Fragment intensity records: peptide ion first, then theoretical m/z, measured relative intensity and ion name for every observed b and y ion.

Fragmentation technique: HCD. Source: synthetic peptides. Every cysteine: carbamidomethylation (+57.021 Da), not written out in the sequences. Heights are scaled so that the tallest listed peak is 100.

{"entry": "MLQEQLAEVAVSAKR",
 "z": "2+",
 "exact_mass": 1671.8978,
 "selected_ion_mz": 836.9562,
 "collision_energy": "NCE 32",
 "mz": [175.119,245.132,303.214,373.190,374.251,461.283,502.233,522.314,560.352,586.343,630.292,631.389,650.865,714.894,730.457,743.376,771.436,814.413,859.500,930.537,943.455,1042.524,1043.621,1113.561,1171.679,1300.722,1428.781],
 "I": [18,15,4,32,6,27,17,1,15,3,13,40,4,15,36,9,5,3,48,100,4,2,58,2,36,41,11],
 "annotation": ["y1","b2","y2","b3","y3","y4","b4","y10^2+","y5","y11^2+","b5","y6","y12^2+","y13^2+","y7","b6","y14^2+","b7","y8","y9","b8","b9","y10","b10","y11","y12","y13"]}

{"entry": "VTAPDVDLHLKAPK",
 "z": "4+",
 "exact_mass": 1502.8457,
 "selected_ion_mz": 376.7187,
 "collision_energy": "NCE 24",
 "mz": [147.113,201.123,244.166,272.160,307.855,315.203,347.224,369.213,403.766,411.571,435.250,461.279,484.240,510.814,556.382,568.327,616.854,693.441],
 "I": [15,21,20,4,3,5,32,5,33,57,10,100,29,31,18,21,39,11],
 "annotation": ["y1","b2","y2","b3","y8^3+","y3","y6^2+","b4","y7^2+","y11^3+","y12^3+","y8^2+","b5","y9^2+","y5","y10^2+","y11^2+","y6"]}

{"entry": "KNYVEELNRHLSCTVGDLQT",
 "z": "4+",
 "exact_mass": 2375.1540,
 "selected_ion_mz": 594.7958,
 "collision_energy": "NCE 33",
 "mz": [120.066,136.074,243.145,248.124,406.208,428.555,466.249,495.260,505.277,548.603,573.799,582.286,615.309,634.320,642.328,672.658,698.870,710.353,733.373,742.386,763.362,822.402,872.925,922.460,950.970,1008.484,1065.026],
 "I": [100,21,6,7,4,1,6,15,6,9,6,31,9,18,24,94,24,3,6,12,7,10,16,4,6,55,4],
 "annotation": ["y1","imm Y","b2","y2","b3","b10^3+","b11^3+","b12^3+","b4","b13^3+","b9^2+","b14^3+","b15^3+","b5","b10^2+","b17^3+","b11^2+","b18^3+","y7","b12^2+","b6","b13^2+","b14^2+","b15^2+","b16^2+","b17^2+","b18^2+"]}

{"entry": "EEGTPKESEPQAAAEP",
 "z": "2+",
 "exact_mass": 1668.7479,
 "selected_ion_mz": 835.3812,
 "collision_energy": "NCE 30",
 "mz": [116.071,259.092,316.114,316.150,387.187,417.162,458.225,542.743,606.773,627.304,642.291,677.810,683.336,713.328,771.352,858.384,987.427,1084.479,1212.538,1253.601,1283.575,1354.612],
 "I": [2,28,7,24,3,32,3,10,54,4,79,32,21,8,19,14,100,4,21,13,18,32],
 "annotation": ["y1","b2","b3","y3","y4","b4","y5","b10^2+","b11^2+","y12^2+","b12^2+","b13^2+","y7","b14^2+","b7","b8","b9","b10","b11","y12","b12","b13"]}

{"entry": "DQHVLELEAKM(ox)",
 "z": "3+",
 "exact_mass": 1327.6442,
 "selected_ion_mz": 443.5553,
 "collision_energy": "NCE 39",
 "mz": [166.053,244.093,294.148,365.185,381.152,480.220,494.228,593.304,607.312,722.347,736.355],
 "I": [18,6,31,34,100,52,19,18,9,11,1],
 "annotation": ["y1","b2","y2","y3","b3","b4","y4","b5","y5","b6","y6"]}

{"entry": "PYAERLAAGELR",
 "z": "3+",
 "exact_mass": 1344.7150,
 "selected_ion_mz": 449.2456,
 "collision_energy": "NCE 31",
 "mz": [175.119,261.123,288.203,309.156,401.216,443.267,474.267,507.788,543.307,545.304,616.341,624.838,729.425],
 "I": [9,4,15,1,5,3,3,4,63,3,6,100,3],
 "annotation": ["y1","b2","y2","b5^2+","b7^2+","y8^2+","y4","y9^2+","y10^2+","y5","y6","y11^2+","y7"]}

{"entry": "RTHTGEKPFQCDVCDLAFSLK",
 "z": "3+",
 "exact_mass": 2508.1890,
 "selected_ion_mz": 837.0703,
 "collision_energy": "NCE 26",
 "mz": [147.113,591.804,671.820,682.327,729.333,778.867,810.422,850.395,916.396,953.476,1008.457,1081.991],
 "I": [33,67,33,33,67,33,67,100,100,33,100,67],
 "annotation": ["y1","b10^2+","b11^2+","b6","b12^2+","b13^2+","b7","y14^2+","b15^2+","y8","b17^2+","b18^2+"]}

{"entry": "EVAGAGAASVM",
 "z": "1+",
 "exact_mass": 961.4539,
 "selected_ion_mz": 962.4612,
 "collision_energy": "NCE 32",
 "mz": [150.058,229.118,249.127,336.159,357.177,428.214,478.233,485.235,556.273,627.310,714.342],
 "I": [5,14,12,7,29,46,5,46,100,43,16],
 "annotation": ["y1","b2","y2","y3","b4","b5","y5","b6","b7","b8","b9"]}

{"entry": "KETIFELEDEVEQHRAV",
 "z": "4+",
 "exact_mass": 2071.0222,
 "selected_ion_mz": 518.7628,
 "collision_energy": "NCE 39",
 "mz": [118.086,189.123,241.645,258.145,305.675,323.170,345.224,359.193,370.196,419.730,472.277,482.283,484.251,534.258,541.765,606.286,610.342,619.345,662.828,727.350,739.385,748.388,838.453,861.472,967.496,1082.522,1211.565],
 "I": [33,5,4,45,4,5,41,14,14,26,63,61,21,8,40,30,68,31,14,4,100,35,39,4,14,20,5],
 "annotation": ["y1","y2","y4^2+","b2","y5^2+","y8^3+","y3","b3","y6^2+","y7^2+","b4","y4","y8^2+","y13^3+","y9^2+","y10^2+","y5","b5","y11^2+","y12^2+","y6","b6","y7","b7","y8","y9","y10"]}